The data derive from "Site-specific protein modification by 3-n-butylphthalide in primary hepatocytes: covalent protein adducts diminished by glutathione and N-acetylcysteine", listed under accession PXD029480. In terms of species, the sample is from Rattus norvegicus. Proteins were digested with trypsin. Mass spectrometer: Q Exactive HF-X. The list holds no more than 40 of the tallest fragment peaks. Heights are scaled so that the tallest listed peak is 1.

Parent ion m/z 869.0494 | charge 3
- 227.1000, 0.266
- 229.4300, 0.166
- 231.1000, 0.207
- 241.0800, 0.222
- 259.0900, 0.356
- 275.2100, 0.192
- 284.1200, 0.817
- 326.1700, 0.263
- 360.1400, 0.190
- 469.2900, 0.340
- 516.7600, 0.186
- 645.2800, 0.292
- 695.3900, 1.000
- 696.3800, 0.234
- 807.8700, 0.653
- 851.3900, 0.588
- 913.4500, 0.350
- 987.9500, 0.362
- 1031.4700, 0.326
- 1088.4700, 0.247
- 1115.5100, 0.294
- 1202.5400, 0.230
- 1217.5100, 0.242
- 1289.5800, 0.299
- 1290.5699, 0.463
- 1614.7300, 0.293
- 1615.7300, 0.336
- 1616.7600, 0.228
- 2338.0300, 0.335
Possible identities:
1. ATEENSGSQSPEVSSSDSMPEGHKK - 0.90
PTMs: none; Molecular formula: C103H165N31O46S; Calculated mass: 2604.1246 Da; Error: +0.7 ppm; Bond coverage: 11 of 24; Protein: Golgin subfamily A member 5 (Golga5, Q3ZU82); Protein positions: 170-194; Order not fixed by the main ion series: A1-Q9, S16-D17, S18-M19, P20-E21, G22-H23
Fragment assignments: int. EE-H2O 241.08; int. EE 259.09; y2 275.21; b3-H2O 284.12; int. PEV 326.17; int. TEE 360.14; y4 469.29; y6 695.39; y15^2 807.87; y16^2 851.39; y8 913.45; b11 1088.47; y10 1115.51; y11 1202.54; b12 1217.51; y12 1289.58; y15 1614.73; y15 13C 1615.73